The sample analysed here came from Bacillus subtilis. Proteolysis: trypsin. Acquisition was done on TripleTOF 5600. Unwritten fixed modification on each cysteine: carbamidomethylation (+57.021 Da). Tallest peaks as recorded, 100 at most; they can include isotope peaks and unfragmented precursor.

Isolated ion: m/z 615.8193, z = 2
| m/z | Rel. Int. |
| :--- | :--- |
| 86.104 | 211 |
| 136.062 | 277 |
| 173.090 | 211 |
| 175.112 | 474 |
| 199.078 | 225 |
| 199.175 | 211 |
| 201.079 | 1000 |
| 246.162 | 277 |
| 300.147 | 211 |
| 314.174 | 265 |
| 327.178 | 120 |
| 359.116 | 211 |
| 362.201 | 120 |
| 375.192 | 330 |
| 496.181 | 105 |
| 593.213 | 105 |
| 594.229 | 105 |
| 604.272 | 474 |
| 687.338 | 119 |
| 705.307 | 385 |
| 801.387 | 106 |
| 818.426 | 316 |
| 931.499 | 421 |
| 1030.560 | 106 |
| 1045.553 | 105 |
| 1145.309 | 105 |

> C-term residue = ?
R, that is, arginine.

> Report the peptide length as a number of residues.
The peptide has 11 residues.

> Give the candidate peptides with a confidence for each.
AEVLLTNDEAR
Estimated probability: 0.99
Alternative assignments: none found

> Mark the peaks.
173.090 a2, 246.162 y2, 375.192 y3, 604.272 y5, 705.307 y6, 801.387 y7-NH3, 931.499 y8, 1030.560 y9

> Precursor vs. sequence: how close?
The m/z should be 615.8199 in theory, so the error is -0.9 ppm.

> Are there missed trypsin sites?
No, none.

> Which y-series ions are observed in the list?
y2, y3, y5, y6, y8 and y9.

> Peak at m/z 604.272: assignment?
The peak at m/z 604.272 belongs to y5, i.e. the last 5 residues (NDEAR), charge 1+.